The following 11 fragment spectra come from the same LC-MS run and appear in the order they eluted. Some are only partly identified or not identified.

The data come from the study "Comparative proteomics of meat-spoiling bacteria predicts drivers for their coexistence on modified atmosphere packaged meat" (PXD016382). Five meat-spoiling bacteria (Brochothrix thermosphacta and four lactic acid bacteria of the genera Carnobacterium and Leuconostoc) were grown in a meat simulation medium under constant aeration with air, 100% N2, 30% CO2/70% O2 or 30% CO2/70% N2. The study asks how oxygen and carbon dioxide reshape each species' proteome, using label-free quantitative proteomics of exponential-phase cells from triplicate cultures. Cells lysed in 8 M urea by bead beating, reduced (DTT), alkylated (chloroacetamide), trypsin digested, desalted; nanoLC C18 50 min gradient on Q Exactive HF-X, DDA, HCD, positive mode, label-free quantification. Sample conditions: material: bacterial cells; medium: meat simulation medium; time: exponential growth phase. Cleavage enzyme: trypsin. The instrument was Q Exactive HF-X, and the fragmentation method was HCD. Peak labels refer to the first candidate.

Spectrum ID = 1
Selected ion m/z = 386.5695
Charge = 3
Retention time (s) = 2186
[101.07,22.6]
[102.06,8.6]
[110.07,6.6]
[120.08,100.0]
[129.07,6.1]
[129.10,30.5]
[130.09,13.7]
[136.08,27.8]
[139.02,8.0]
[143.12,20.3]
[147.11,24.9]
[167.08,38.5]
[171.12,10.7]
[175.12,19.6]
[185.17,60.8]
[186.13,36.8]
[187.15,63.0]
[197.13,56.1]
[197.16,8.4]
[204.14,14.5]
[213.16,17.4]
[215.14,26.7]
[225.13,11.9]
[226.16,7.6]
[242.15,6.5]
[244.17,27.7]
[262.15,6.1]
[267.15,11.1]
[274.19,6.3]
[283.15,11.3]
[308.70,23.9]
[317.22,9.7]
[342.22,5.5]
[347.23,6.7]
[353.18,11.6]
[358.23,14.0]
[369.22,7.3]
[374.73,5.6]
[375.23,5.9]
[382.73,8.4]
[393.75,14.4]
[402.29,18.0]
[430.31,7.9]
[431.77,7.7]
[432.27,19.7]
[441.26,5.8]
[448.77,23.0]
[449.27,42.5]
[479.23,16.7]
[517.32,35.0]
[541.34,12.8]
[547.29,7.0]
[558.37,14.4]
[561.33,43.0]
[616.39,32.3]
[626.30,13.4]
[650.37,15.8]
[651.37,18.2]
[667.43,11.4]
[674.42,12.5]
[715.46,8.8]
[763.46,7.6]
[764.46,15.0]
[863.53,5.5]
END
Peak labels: {"immonium Q": 101.07, "a1": 102.06, "y1": 175.12, "a2": 215.14, "b2-H2O": 225.13, "y2": 274.19, "y5^2": 308.70, "b3-H2O": 353.18, "y6^2": 358.23, "y7^2": 393.75, "y3": 402.29, "y8-H2O^2": 448.77, "y8-NH3^2": 449.27, "y4": 517.32, "y5": 616.39, "y6": 715.46}
Proposed peptide: ELQAVVDKVR via the M+1 peak
Certainty: 99%
Chemical formula: C50H89N15O16 | Share of listed intensity explained: 26% | Protein's organism: Brochothrix thermosphacta

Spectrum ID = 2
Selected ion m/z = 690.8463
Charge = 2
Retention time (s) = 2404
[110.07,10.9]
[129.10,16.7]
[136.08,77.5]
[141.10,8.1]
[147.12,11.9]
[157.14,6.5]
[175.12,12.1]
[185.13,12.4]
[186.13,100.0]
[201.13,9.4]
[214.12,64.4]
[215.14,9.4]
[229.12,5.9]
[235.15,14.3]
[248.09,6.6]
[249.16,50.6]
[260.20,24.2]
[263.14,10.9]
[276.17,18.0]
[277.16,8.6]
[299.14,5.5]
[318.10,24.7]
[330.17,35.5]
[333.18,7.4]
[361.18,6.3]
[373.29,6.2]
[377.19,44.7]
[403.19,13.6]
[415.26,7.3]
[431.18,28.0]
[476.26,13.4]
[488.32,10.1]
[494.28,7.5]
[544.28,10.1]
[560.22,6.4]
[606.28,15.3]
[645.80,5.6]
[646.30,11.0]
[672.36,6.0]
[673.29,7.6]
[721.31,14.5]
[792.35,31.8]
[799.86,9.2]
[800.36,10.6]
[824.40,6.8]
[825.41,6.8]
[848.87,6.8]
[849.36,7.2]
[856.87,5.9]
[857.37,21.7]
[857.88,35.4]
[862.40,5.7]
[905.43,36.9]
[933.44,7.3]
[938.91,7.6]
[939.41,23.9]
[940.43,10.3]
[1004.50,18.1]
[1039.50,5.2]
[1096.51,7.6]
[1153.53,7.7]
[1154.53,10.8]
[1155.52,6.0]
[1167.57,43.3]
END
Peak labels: {"y1-H2O": 129.10, "immonium Y": 136.08, "y1": 147.12, "int(LA-CO)": 157.14, "int(LA)": 185.13, "a2": 186.13, "b2": 214.12, "int(VY-CO)": 235.15, "int(VY)": 263.14, "y3": 333.18, "b3": 377.19, "y6": 606.28, "y7": 721.31, "y8": 792.35, "y9": 905.43, "y10": 1004.50, "y11": 1167.57}
Proposed peptide: [+57.0215]-GVYVLADSGEGEK
Certainty: 65%

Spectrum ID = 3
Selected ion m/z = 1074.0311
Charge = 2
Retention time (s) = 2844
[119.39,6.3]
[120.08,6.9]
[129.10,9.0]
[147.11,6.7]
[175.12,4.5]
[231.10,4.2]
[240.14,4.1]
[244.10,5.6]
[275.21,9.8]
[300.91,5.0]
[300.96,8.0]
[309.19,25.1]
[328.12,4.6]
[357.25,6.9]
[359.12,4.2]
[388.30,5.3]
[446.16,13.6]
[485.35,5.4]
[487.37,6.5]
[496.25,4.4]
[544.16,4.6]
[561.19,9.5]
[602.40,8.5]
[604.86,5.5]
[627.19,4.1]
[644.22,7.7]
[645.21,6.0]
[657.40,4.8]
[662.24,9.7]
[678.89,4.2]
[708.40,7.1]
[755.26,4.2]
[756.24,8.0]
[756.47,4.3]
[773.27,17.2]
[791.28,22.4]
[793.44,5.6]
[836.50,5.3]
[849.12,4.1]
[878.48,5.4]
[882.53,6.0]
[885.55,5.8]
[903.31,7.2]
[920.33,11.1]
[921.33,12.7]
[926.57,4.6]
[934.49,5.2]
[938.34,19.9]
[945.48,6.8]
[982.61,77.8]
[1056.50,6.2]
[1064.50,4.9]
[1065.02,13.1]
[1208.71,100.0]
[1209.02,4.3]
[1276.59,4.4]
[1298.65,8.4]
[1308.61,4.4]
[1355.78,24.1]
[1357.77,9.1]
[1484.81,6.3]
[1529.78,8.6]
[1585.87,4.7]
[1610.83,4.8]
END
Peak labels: {"immonium F": 120.08, "y1-H2O": 129.10, "y1": 147.11, "int(TE)": 231.10, "int(NE)": 244.10, "y2": 275.21, "int(NED)": 359.12, "y3": 388.30, "b4": 446.16, "y4": 487.37, "int(PPSVD)": 496.25, "b5-NH3": 544.16, "b5": 561.19, "y5": 602.40, "y11^2": 604.86, "b6-H2O": 644.22, "b6-NH3": 645.21, "b6": 662.24, "b7-H2O": 773.27, "b7": 791.28, "y14^2": 793.44, "y8": 885.55, "b8-H2O": 920.33, "b8-NH3": 921.33, "b8": 938.34, "y9": 982.61, "parent-NH3^2": 1065.02, "y11": 1208.71, "y12": 1355.78, "y13": 1484.81, "y14": 1585.87}
Proposed peptide: DSNEDTEFPEPPSVDVIKK via the M+1 peak
Certainty: 99%
Chemical formula: C93H144N22O36 | Share of listed intensity explained: 68% | Protein's organism: Brochothrix thermosphacta

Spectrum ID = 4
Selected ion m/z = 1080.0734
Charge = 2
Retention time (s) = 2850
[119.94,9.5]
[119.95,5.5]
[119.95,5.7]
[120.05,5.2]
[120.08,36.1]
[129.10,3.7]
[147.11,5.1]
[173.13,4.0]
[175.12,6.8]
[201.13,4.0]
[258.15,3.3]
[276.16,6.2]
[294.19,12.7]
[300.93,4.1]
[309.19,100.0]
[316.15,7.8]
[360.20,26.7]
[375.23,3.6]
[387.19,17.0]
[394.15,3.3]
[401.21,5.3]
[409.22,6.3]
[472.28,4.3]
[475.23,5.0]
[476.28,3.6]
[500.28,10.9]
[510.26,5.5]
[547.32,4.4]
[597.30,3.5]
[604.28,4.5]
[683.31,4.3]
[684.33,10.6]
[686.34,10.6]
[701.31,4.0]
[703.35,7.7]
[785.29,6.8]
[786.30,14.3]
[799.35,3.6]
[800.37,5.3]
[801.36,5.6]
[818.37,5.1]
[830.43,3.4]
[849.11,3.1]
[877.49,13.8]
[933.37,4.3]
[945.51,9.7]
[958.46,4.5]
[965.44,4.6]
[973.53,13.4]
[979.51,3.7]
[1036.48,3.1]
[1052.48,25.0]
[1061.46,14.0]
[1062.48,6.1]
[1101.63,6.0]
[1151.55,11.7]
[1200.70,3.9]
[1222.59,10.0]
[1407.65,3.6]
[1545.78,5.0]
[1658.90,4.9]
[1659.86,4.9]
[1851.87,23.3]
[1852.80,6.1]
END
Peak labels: {"y1-H2O": 129.10, "y1": 147.11, "a2": 173.13, "b2": 201.13, "y2-H2O": 258.15, "y2": 276.16, "b3": 316.15, "y3": 375.23, "b4": 387.19, "a5": 472.28, "y4": 476.28, "b5": 500.28, "y5": 547.32, "y9": 973.53, "y10": 1101.63, "y11": 1200.70, "y14": 1545.78}
Proposed peptide: VTDAILDDDVKPESIATVEK via the M+1 peak
Certainty: 99%
Chemical formula: C93H156N22O36 | Share of listed intensity explained: 18% | Protein's organism: Brochothrix thermosphacta

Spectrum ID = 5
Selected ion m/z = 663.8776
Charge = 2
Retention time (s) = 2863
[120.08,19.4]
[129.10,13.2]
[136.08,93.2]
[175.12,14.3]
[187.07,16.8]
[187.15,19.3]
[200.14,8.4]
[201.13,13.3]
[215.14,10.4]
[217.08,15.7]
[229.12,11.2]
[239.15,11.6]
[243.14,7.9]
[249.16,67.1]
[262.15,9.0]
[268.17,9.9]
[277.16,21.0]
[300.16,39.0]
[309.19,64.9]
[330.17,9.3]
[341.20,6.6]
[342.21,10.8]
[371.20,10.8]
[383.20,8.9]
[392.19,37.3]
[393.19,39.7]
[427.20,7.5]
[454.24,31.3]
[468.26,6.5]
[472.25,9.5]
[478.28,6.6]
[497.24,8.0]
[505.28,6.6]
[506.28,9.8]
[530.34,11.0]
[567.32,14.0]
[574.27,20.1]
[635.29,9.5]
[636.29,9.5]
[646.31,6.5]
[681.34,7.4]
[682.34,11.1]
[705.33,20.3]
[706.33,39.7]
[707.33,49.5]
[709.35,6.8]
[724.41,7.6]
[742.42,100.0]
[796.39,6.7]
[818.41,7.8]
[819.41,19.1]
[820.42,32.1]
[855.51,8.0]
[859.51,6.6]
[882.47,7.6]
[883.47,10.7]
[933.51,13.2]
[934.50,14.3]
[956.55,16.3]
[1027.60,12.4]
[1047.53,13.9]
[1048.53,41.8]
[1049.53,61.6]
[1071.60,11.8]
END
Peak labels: {"y1-H2O": 129.10, "b2": 187.07, "b3": 300.16, "b4": 371.20, "b5-H2O": 454.24, "b5": 472.25, "y5": 530.34, "b6-H2O": 567.32, "y7": 742.42, "y8": 855.51, "y9": 956.55, "y10": 1027.60}
Proposed peptide: DALATIPN[+0.9840]GNIVK
Certainty: 85%
Chemical formula: C58H99N15O20 | Precursor error: +16.2 ppm | Share of listed intensity explained: 22%

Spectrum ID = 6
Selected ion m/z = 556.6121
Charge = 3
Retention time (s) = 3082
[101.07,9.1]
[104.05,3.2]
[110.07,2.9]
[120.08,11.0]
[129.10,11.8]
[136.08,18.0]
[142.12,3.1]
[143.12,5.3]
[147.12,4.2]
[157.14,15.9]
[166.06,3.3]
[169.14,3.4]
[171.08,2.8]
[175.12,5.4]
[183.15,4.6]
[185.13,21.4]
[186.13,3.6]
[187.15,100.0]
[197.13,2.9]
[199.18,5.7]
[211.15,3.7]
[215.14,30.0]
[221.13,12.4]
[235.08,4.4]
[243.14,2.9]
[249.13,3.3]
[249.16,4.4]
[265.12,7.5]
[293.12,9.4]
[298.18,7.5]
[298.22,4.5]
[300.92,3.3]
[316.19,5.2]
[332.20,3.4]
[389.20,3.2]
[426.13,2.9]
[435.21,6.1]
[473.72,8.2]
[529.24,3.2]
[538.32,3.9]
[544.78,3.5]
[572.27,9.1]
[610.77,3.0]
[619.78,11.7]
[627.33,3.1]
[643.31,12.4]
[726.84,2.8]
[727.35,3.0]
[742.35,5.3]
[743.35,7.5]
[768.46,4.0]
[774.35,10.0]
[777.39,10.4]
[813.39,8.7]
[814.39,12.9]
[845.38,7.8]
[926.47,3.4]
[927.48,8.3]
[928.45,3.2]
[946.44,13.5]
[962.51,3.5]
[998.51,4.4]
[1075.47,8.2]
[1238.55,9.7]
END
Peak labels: {"immonium M": 104.05, "immonium H": 110.07, "immonium Y": 136.08, "y1": 175.12, "a2": 187.15, "b2-H2O": 197.13, "b2": 215.14, "int(YE-CO)": 265.12, "int(YE)": 293.12, "b3-H2O": 298.18, "b3": 316.19, "y3": 435.21, "y8^2": 473.72, "y9-H2O^2": 529.24, "y4": 572.27, "y10-H2O^2": 610.77, "y10^2": 619.78, "y5": 643.31, "y12^2": 726.84, "y12^2 13C": 727.35, "y6": 774.35, "y7": 845.38, "y8": 946.44, "y9": 1075.47, "y10": 1238.55}
Proposed peptide: TLTIYETAMAHMER via the M+1 peak
Certainty: 99%
Chemical formula: C71H115N19O23S2 | Share of listed intensity explained: 56% | Protein's organism: Brochothrix thermosphacta

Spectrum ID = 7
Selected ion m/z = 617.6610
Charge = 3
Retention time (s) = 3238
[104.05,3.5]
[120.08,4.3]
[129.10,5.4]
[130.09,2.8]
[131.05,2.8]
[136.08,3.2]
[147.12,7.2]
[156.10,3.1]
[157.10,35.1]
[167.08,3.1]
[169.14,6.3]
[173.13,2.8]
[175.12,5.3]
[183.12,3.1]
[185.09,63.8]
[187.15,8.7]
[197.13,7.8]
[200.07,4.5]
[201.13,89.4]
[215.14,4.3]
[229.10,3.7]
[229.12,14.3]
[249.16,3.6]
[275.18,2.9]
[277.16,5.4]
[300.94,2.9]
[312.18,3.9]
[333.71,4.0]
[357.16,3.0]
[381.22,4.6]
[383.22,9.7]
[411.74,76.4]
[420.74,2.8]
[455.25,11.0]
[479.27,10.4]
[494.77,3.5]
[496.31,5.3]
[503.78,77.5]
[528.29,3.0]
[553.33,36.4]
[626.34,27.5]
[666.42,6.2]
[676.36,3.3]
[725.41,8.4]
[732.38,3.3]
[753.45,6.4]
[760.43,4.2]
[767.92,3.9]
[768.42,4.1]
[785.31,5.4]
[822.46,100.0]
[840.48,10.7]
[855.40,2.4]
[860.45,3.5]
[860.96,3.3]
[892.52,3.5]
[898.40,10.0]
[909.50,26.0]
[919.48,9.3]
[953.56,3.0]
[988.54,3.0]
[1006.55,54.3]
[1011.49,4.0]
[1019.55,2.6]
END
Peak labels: {"b1": 131.05, "y1": 175.12, "b2-H2O": 200.07, "y2": 312.18, "y6^2": 333.71, "y3": 383.22, "y8-H2O^2": 411.74, "y8^2": 420.74, "y4": 496.31, "y5": 553.33, "y6": 666.42, "y7": 753.45, "y14^2": 767.92, "y14^2 13C": 768.42, "b7": 785.31, "y8-H2O": 822.46, "y8": 840.48, "y16^2": 860.96, "b8": 898.40, "y9": 953.56, "b9": 1011.49}
Proposed peptide: [+43.0058]-SSVDSHELLSSLGLAHR
Certainty: 90%
Chemical formula: C77H127N25O28 | Precursor error: +17.8 ppm | Share of listed intensity explained: 36% | Protein's organism: Brochothrix thermosphacta

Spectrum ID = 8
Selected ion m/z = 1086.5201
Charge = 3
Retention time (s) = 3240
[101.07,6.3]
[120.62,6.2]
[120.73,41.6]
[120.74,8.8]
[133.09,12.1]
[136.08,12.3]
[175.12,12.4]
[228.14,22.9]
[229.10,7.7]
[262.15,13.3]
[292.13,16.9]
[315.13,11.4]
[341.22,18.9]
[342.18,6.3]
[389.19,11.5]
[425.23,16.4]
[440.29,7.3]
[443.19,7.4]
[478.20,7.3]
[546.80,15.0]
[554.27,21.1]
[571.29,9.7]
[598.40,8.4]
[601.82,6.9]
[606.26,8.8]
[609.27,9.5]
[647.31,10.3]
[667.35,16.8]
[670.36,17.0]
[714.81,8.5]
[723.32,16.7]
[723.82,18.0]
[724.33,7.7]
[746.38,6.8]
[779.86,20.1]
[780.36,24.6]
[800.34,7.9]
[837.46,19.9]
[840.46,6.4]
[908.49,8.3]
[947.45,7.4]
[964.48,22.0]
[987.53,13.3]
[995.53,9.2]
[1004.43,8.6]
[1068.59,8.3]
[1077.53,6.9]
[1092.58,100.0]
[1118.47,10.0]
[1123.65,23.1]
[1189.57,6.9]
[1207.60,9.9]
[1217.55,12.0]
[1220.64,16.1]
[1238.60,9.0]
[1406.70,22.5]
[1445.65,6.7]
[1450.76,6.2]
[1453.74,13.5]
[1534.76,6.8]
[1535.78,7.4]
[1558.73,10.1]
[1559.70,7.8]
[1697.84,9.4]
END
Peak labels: {"immonium Q": 101.07, "immonium Y": 136.08, "y1": 175.12, "int(NI)": 228.14, "int(NN)": 229.10, "y2": 262.15, "int(YQ)": 292.13, "int(QGE)": 315.13, "int(NNI)": 342.18, "y10^2": 546.80, "y4": 554.27, "y11-H2O^2": 601.82, "b11^2": 609.27, "y5": 667.35, "b13-NH3^2": 714.81, "b13^2": 723.32, "b13^2 13C": 723.82, "b14^2": 779.86, "b14^2 13C": 780.36, "b7": 800.34, "y7": 837.46, "y8": 908.49, "y9": 995.53, "b9": 1004.43, "y10": 1092.58, "b10": 1118.47, "b11": 1217.55, "y11": 1220.64, "y13": 1406.70, "y14": 1534.76, "b14": 1558.73, "y15": 1697.84}
Proposed peptide: HTGM[+15.9949]LDEGFNVNNIYQGEQPSAGLLEYSR via the M+2 peak
Certainty: 85%
Close rivals: HTGM[+15.9949]LDEGFNVNN[+0.9840]IYQGEQPSAGLLEYSR via the M+1 peak, probability 5%; HTGM[+15.9949]LDEGFNVN[+0.9840]NIYQGEQPSAGLLEYSR via the M+1 peak, probability 5%
The 1 Da shift has two readings: isotope or deamidation.
Chemical formula: C140H211N39O49S | Share of listed intensity explained: 58%

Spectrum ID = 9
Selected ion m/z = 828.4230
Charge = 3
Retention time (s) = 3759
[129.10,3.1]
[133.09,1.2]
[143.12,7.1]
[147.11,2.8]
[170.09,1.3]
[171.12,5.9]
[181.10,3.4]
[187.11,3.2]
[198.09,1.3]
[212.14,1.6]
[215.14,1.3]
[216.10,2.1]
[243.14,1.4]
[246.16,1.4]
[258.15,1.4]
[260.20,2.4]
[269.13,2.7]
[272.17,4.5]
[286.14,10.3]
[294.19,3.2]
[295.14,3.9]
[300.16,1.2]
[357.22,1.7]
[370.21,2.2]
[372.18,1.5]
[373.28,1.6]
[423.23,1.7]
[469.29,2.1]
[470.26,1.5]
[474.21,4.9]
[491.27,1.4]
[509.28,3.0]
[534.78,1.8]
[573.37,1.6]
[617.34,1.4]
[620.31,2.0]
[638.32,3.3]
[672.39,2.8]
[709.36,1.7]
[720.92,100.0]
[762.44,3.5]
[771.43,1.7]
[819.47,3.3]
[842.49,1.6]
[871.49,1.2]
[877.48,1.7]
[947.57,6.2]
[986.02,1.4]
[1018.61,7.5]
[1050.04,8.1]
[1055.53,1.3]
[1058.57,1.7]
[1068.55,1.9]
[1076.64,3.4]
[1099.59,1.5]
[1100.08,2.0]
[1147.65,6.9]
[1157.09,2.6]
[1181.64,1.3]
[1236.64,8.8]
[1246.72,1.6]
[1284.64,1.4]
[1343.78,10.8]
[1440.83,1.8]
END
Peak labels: {"a2": 143.12, "b2": 171.12, "y2": 246.16, "a3": 258.15, "b3": 286.14, "y7": 877.48, "y16^2": 986.02, "y18^2": 1050.04, "y19^2": 1099.59, "y20^2": 1157.09, "y10": 1236.64}
Proposed peptide: GLDVGANDYLTKPFDFIELEAR
Certainty: 80%

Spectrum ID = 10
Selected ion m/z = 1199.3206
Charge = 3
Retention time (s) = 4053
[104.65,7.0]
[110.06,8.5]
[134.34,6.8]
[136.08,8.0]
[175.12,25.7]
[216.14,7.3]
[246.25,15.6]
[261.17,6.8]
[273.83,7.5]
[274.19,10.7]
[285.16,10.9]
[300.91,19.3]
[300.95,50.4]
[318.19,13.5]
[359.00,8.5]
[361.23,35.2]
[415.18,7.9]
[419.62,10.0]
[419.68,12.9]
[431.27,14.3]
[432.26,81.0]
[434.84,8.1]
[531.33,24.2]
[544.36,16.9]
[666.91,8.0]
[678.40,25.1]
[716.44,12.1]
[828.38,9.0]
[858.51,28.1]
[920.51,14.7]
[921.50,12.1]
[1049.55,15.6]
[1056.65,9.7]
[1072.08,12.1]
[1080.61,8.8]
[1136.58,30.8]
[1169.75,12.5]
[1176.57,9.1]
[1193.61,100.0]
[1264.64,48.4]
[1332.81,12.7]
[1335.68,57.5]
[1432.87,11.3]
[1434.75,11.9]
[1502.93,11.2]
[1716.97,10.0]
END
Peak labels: {"immonium Y": 136.08, "y1": 175.12, "int(SK)": 216.14, "y2": 274.19, "int(VAN)": 285.16, "b3": 318.19, "y3": 361.23, "int(VAED)": 415.18, "b4": 431.27, "y4": 432.26, "y5": 531.33, "b5": 544.36, "b12^2": 666.91, "y6": 678.40, "b13^2": 716.44, "b16^2": 858.51, "y8": 920.51, "y9": 1049.55, "b10": 1056.65, "b20-NH3^2": 1072.08, "b20^2": 1080.61, "y10": 1136.58, "b11": 1169.75, "y11-NH3": 1176.57, "y11": 1193.61, "y12": 1264.64, "b12": 1332.81, "y13": 1335.68, "y14": 1434.75, "b14": 1502.93}
Proposed peptide: GLFLLTSKPVLYVANVAEDEVAAGSENQFVASVR via the M+2 peak
Certainty: 99%
Chemical formula: C162H257N41O51 | Share of listed intensity explained: 77% | Protein's organism: Brochothrix thermosphacta

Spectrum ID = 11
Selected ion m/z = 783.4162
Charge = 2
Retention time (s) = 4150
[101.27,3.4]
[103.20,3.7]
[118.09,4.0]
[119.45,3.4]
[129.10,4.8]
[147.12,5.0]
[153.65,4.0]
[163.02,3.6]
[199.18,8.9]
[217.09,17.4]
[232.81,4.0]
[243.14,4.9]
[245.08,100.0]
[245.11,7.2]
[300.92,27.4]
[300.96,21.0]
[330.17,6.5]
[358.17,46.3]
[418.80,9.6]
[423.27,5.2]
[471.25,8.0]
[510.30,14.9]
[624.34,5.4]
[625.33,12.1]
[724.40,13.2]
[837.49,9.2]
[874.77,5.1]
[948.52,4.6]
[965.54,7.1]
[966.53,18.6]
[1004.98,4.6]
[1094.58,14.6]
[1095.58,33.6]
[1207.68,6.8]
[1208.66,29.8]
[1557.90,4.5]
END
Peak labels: {"y1-H2O": 129.10, "y1": 147.12, "a2": 217.09, "int(EI)": 243.14, "b2": 245.08, "a3": 330.17, "b3": 358.17, "y3": 423.27, "b4": 471.25, "y4": 510.30, "y5": 625.33, "y6": 724.40, "y7": 837.49, "y8-H2O": 948.52, "y8": 966.53, "y9": 1095.58, "y10": 1208.66}
Proposed peptide: DEIIEELVN[+0.9840]SYLK
Certainty: 98%
Chemical formula: C70H112N14O26 | Precursor error: +19.5 ppm | Share of listed intensity explained: 69%